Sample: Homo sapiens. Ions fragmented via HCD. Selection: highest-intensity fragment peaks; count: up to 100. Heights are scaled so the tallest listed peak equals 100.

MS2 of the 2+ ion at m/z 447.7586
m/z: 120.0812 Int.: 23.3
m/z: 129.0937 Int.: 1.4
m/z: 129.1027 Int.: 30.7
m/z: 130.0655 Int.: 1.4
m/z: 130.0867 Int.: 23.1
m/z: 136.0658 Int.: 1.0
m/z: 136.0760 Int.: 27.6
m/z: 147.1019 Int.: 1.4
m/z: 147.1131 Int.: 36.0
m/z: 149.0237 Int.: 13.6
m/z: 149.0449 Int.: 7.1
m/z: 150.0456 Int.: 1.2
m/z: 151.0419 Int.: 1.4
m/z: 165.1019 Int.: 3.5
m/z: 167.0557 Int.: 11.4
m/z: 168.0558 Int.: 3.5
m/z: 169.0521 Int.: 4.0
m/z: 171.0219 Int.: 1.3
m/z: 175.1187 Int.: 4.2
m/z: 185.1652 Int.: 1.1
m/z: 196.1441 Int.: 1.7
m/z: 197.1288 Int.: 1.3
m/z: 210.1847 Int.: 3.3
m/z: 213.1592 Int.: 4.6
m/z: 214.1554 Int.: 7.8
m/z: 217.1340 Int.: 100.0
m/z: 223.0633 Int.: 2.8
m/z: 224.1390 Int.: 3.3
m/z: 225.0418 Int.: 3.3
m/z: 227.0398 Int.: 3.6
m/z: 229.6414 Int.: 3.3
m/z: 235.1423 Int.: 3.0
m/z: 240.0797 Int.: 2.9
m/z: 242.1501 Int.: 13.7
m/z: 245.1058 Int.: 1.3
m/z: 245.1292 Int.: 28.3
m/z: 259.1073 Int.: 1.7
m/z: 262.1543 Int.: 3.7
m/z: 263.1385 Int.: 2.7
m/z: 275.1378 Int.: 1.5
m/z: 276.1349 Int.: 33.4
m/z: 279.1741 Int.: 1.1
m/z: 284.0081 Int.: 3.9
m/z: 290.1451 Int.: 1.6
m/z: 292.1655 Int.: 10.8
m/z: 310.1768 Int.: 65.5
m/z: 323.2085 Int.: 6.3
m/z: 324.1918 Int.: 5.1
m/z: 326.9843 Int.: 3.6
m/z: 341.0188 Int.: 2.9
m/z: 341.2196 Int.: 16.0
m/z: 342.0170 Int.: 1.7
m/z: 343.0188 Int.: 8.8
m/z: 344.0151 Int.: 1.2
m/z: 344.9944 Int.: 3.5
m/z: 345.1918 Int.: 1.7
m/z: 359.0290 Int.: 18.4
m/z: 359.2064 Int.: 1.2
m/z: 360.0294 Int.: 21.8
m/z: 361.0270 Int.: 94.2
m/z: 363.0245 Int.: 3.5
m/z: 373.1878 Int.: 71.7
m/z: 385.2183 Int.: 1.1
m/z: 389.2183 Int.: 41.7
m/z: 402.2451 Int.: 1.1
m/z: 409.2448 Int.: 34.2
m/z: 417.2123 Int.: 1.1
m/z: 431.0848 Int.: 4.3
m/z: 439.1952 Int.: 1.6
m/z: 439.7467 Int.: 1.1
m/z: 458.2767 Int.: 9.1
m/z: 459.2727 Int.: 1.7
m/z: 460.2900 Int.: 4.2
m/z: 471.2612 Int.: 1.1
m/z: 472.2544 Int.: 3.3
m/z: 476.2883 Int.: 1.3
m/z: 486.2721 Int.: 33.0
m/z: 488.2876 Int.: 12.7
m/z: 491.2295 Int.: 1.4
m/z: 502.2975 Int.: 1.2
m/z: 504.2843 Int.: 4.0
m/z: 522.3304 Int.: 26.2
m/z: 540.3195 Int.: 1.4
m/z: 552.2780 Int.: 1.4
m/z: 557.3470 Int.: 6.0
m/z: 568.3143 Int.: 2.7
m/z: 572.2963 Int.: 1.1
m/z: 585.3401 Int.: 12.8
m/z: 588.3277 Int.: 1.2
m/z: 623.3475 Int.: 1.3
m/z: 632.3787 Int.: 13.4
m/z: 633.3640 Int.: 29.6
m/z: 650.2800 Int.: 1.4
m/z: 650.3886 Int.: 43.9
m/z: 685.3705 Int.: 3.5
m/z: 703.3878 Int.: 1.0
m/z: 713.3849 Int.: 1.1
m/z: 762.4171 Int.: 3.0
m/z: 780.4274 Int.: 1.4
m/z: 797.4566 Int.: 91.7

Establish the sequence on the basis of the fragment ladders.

For the precursor at m/z 447.7586 in charge state 2+, the neutral mass is 893.503 Da.

The y series is read from the C-terminus and starts from water plus a proton (19.018):
y1 147.1131: +128.0953 = K
y2 310.1768: +163.0637 = Y
y3 409.2448: +99.0680 = V
y4 522.3304: +113.0856 = L/I
y5 650.3886: +128.0582 = Q
y6 797.4566: +147.0680 = F
Subtract the last y ion from the whole peptide (MH+): 97.05 = P

b ladder from the N-terminus, baseline proton = 1.007:
b2 245.1292: +244.1219 = tentatively F + P, or L/I + M, order unknown
b3 373.1878: +128.0586 = Q
b4 486.2721: +113.0843 = L/I
b5 585.3401: +99.0680 = V
Whole peptide (MH+, less water) minus the last b ion: 291.16 = tentatively K + Y, order unknown

For the matched peptide, PFQIVYK, the calculated mass is 893.501 Da. Telling L from I takes more than these masses.

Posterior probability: 99%
Annotation: 120.0812 [immonium F], 129.1027 [y1-H2O], 130.0867 [y1-NH3], 136.0760 [immonium Y], 147.1131 [y1], 185.1652 [int(IV-CO)], 213.1592 [int(IV)], 214.1554 [int(QI-CO)], 217.1340 [a2], 235.1423 [int(VY-CO)], 242.1501 [int(QI)], 245.1292 [b2], 263.1385 [int(VY)], 276.1349 [int(FQ)], 292.1655 [y2-H2O], 310.1768 [y2], 341.2196 [int(QIV)], 345.1918 [a3], 373.1878 [b3], 389.2183 [int(FQI)], 409.2448 [y3], 458.2767 [a4], 486.2721 [b4], 488.2876 [int(FQIV)], 504.2843 [int(QIVY)], 522.3304 [y4], 557.3470 [a5], 568.3143 [b5-NH3], 585.3401 [b5], 633.3640 [y5-NH3], 650.3886 [y5], 780.4274 [y6-NH3], 797.4566 [y6]